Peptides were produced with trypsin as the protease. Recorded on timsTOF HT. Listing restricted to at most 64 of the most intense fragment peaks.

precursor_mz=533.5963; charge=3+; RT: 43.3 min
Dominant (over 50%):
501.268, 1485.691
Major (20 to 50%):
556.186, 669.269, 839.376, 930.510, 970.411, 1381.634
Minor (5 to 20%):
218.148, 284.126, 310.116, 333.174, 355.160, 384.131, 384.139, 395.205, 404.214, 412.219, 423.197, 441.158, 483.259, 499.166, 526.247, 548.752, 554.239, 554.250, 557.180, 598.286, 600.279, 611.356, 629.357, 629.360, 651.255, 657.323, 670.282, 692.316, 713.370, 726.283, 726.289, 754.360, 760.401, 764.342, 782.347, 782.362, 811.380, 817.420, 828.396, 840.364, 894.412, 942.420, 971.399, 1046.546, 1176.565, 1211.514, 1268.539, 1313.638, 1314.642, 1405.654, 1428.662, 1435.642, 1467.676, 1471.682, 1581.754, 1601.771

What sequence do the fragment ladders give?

Precursor m/z = 533.5963, charge = 3+, neutral mass = 1597.767 Da.

y ions: C-terminus first, starting mass water plus a proton (19.018):
y2 218.148: +199.130 = maybe A + K; order not shown
y3 333.174: +115.026 = D
y4 404.214: +71.040 = A
y5 501.268: +97.054 = P
y6 629.360: +128.092 = K
y7 760.401: +131.041 = M
y8 817.420: +57.019 = G
y9 930.510: +113.090 = L/I
y11 1176.565: +246.055 = maybe D + M; order not shown
y12 1313.638: +137.073 = H
y13 1428.662: +115.024 = D
y14 1485.691: +57.029 = G
From the last y ion to the intact peptide (MH+): 113.08 = L/I

Take a proton (1.007) as the start and read the b series from the N-terminus:
b(n) 423.197: +422.190 = residues not identified by this step
b(n) 554.239: +131.042 = M
b(n) 669.269: +115.030 = D
b(n) 782.347: +113.078 = L/I
b(n) 839.376: +57.029 = G
b(n) 970.411: +131.035 = M
b(n) 1381.634: +411.223 = residues not identified by this step
From the last b ion up to MH+ less water: 199.13 = maybe A + K; order not shown

Putting the steps together: LGDHMDLGMKPAD<199.130>. This is not a full sequence. L stands for leucine or isoleucine, which have the same mass.

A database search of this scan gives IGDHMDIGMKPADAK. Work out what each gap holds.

199.130 Da is AK, whose residues add up to 199.132.
The whole peptide comes to 1597.759 Da, against 1597.767 measured.

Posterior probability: 99%
Marked peaks:
218.15	y(2)
284.13	internal-PAD
310.12	internal-GDH
333.17	y(3)
355.16	internal-PADA
384.13	internal-DHM
395.21	a(4)
404.21	y(4)
412.22	internal-KPAD
423.20	b(4)
441.16	internal-GDHM
483.26	y(5)-18
501.27	y(5)
526.25	a(5)
554.24	b(5)
598.29	b(11)^2
611.36	y(6)-18
629.36	y(6)
651.26	b(6)-18
657.32	y(12)^2
669.27	b(6)
754.36	a(7)
760.40	y(7)
764.34	b(7)-18
782.35	b(7)
811.38	a(8)
817.42	y(8)
839.38	b(8)
930.51	y(9)
942.42	a(9)
970.41	b(9)
1176.57	y(11)
1313.64	y(12)
1381.63	b(13)
1428.66	y(13)
1435.64	b(14)-17
1467.68	y(14)-18
1485.69	y(14)